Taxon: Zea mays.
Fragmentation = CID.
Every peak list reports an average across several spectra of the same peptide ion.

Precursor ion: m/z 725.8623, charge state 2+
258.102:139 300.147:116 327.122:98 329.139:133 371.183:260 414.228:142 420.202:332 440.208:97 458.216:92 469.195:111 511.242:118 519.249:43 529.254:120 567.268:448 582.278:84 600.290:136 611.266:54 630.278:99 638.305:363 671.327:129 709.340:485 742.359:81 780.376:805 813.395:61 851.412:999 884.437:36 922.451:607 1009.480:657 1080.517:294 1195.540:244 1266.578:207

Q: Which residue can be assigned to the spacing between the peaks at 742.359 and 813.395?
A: Measured gap 71.036 versus residue mass 71.037: a match to alanine (A).

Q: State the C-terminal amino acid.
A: Lysine (K)

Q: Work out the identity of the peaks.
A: 258.10 = int(ADA), 300.15 = int(LAD), 371.18 = b(4), 420.20 = y(4), 511.24 = b(6)-H2O, 529.25 = b(6), 567.27 = y(5), 582.28 = b(7)-H2O, 600.29 = b(7), 638.31 = y(6), 671.33 = b(8), 709.34 = y(7), 742.36 = b(9), 780.38 = y(8), 813.40 = b(10), 851.41 = y(9), 884.44 = b(11), 922.45 = y(10), 1009.48 = y(11), 1080.52 = y(12), 1195.54 = y(13), 1266.58 = y(14)

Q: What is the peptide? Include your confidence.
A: ALADASAAAAAFSEGK [0.99]

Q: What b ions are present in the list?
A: b4, b6, b7, b8, b9, b10 and b11.

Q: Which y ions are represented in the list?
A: y4, y5, y6, y7, y8, y9, y10, y11, y12, y13 and y14.

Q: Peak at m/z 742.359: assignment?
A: It is b(9) at m/z 742.359: the first 9 residues (ALADASAAA), charge 1+.